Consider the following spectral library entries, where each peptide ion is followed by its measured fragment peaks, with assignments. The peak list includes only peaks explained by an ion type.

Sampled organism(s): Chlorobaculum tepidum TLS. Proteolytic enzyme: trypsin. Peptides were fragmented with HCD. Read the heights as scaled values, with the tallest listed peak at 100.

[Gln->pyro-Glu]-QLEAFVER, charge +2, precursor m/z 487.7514
	'183.08' '3' = internal EA-H2O
	'191.12' '21' = internal AF-CO
	'197.13' '71' = a2
	'201.09' '18' = internal EA
	'201.12' '5' = internal VE-CO
	'219.11' '17' = internal AF
	'219.15' '6' = internal FV-CO
	'225.12' '44' = b2
	'229.12' '5' = internal VE
	'247.14' '4' = internal FV
	'275.65' '3' = y4 2+
	'286.15' '3' = y2-H2O
	'287.13' '9' = y2-NH3
	'304.16' '46' = y2
	'326.17' '11' = a3
	'354.17' '61' = b3
	'386.21' '4' = y3-NH3
	'403.23' '76' = y3
	'425.20' '20' = b4
	'550.30' '100' = y4
	'621.34' '62' = y5
	'732.37' '14' = y6-H2O
	'750.38' '20' = y6
Assignment confidence: 99%

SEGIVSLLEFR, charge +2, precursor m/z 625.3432
	'189.09' '16' = a2
	'217.08' '29' = b2
	'256.09' '6' = b3-H2O
	'274.10' '50' = b3
	'322.19' '12' = y2
	'359.19' '20' = a4
	'387.19' '12' = b4
	'451.23' '7' = y3
	'564.31' '14' = y4
	'677.40' '8' = y5
	'764.43' '71' = y6
	'863.50' '100' = y7
	'976.58' '6' = y8
	'1033.60' '45' = y9
Assignment confidence: 99%

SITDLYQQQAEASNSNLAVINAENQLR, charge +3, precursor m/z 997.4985
	'201.12' '26' = b2
	'202.08' '14' = internal SN
	'228.13' '7' = internal NL
	'257.12' '12' = internal QQ
	'302.17' '7' = b3
	'315.17' '7' = internal SNL
	'330.17' '9' = internal ITD
	'399.19' '25' = b4-H2O
	'417.20' '20' = b4
	'420.19' '8' = internal YQQ
	'493.23' '11' = internal TDLY
	'502.29' '8' = a5
	'512.27' '16' = b5-H2O
	'530.28' '9' = b5
	'530.31' '11' = y4
	'659.35' '19' = y5
	'730.39' '12' = y6
	'844.43' '70' = y7
	'949.47' '8' = b8
	'957.51' '100' = y8
	'1056.58' '70' = y9
	'1127.61' '77' = y10
	'1240.70' '18' = y11
Assignment confidence: 99%

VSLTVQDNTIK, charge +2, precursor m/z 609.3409
	'183.11' '9' = internal SL-H2O
	'187.11' '30' = b2
	'187.14' '9' = internal LT-CO
	'197.13' '11' = internal LT-H2O
	'201.12' '20' = internal SL
	'215.14' '33' = internal LT
	'228.13' '8' = internal VQ
	'230.08' '15' = internal DN
	'260.20' '6' = y2
	'282.18' '18' = b3-H2O
	'284.16' '12' = internal SLT-H2O
	'302.17' '11' = internal SLT
	'331.12' '5' = internal DNT
	'361.24' '7' = y3
	'383.23' '22' = b4-H2O
	'401.24' '10' = b4
	'409.22' '6' = y7 2+
	'458.26' '5' = y4-NH3
	'459.18' '7' = internal QDNT
	'475.29' '14' = y4
	'550.80' '5' = y10-H2O 2+
	'590.31' '25' = y5
	'700.36' '7' = y6-H2O
	'701.35' '20' = y6-NH3
	'718.37' '60' = y6
	'800.42' '7' = y7-NH3
	'817.44' '64' = y7
	'900.48' '5' = y8-H2O
	'901.46' '5' = y8-NH3
	'918.49' '100' = y8
	'1031.57' '30' = y9
	'1100.60' '5' = y10-H2O
	'1118.61' '30' = y10
Assignment confidence: 99%